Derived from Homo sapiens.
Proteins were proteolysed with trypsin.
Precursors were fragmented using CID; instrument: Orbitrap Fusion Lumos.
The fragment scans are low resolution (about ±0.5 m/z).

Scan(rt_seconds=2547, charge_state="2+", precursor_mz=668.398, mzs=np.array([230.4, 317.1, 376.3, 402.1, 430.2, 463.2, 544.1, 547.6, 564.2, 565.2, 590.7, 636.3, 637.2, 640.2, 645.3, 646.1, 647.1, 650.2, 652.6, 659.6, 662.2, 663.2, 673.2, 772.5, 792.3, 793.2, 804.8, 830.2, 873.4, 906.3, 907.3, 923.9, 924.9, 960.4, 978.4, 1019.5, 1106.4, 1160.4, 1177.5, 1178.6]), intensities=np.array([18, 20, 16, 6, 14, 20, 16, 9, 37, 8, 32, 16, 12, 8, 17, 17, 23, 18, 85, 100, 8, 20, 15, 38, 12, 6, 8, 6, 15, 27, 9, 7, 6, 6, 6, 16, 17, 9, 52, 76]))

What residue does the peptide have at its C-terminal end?
K = lysine.

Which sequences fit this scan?
[TMT6plex]-SINEVTSK[TMT6plex]
How sure: 0.99

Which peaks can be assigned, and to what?
  376.3 y1
  463.2 y2
  564.2 y3
  663.2 y4
  792.3 y5
  906.3 y6
  1019.5 y7
  317.1 b1
  430.2 b2
  544.1 b3
  673.2 b4
  772.5 b5
  873.4 b6
  960.4 b7
  402.1 a2
  645.3 y4-H2O or a4
  659.6 prec-H2O(2+)
  565.2 y3+i
  793.2 y5+i
  907.3 y6+i

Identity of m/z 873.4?
That peak, m/z 873.4, is b6: the first 6 residues (SINEVT), charge 1+.